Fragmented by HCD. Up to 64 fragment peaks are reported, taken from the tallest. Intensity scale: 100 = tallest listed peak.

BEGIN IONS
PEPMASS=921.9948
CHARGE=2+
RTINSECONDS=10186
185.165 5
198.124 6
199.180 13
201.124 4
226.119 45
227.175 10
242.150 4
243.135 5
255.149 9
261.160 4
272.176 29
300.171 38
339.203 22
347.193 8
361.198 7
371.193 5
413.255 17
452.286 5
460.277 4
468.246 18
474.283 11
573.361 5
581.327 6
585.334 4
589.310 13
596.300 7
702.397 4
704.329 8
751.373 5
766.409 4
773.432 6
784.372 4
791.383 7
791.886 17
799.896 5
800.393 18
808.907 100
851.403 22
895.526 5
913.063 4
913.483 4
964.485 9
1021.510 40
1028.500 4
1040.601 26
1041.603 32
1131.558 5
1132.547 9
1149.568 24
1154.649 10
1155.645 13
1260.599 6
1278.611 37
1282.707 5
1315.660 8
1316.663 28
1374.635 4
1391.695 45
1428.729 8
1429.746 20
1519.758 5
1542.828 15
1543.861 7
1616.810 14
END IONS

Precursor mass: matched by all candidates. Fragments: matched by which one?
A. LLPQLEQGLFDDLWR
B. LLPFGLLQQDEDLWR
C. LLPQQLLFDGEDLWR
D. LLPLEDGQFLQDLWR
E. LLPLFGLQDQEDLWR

LLPQLEQGLFDDLWR, option A. Ion matches (b and y): 15 for A, 8 for B, 9 for C, 7 for D and 7 for E.

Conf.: 0.99
Ion assignments: 198.124 = internal PQ-28, 199.180 = a2, 226.119 = internal PQ, 227.175 = b2, 242.150 = internal QL, 243.135 = internal LE, 261.160 = internal LF, 272.176 = internal LW-28, 300.171 = internal LW, 339.203 = internal LPQ, 361.198 = y2, 371.193 = internal QLE, 452.286 = b4, 468.246 = internal PQLE, 474.283 = y3, 589.310 = y4, 596.300 = internal PQLEQ, 704.329 = y5, 751.373 = y12-18^2, 799.896 = y13-18^2, 800.393 = y13-17^2, 808.907 = y13^2, 851.403 = y6, 913.483 = prec-17^2, 964.485 = y7, 1021.510 = y8, 1131.558 = y9-18, 1132.547 = y9-17, 1149.568 = y9, 1260.599 = y10-18, 1278.611 = y10, 1391.695 = y11, 1519.758 = y12, 1616.810 = y13